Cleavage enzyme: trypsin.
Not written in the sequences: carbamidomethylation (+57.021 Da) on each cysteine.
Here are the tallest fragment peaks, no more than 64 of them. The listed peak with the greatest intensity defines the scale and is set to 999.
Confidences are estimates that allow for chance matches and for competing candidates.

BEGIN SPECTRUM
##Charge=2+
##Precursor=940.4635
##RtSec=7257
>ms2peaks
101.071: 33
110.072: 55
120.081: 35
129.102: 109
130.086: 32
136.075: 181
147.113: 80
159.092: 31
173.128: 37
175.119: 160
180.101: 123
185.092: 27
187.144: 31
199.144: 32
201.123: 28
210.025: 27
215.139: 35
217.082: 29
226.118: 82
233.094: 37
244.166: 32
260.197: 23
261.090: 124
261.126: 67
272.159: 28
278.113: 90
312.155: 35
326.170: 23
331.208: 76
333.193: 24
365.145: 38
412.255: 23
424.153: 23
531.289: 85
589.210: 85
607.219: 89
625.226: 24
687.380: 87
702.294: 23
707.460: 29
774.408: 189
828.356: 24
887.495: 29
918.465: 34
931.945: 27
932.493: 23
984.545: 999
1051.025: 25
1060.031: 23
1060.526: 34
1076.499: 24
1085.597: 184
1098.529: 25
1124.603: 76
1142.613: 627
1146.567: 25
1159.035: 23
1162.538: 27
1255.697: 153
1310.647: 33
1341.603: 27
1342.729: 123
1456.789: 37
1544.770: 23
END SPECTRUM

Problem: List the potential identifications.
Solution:
  EMYNSLGTPISGVAEGVR	firm

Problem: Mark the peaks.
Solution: 175.119 y1, 331.208 y3, 531.289 y5, 687.380 y7, 774.408 y8, 887.495 y9, 984.545 y10, 1085.597 y11, 1142.613 y12, 1255.697 y13, 1342.729 y14, 1456.789 y15, 261.090 b2, 424.153 b3, 625.226 b5, 1124.603 y12-H2O, 607.219 b5-H2O, 233.094 a2, 931.945 p-NH3++, 173.128 SL-CO internal, 201.123 SL internal, 272.159 LGT internal, 278.113 YN internal, 365.145 YNS internal, 136.075 Y immonium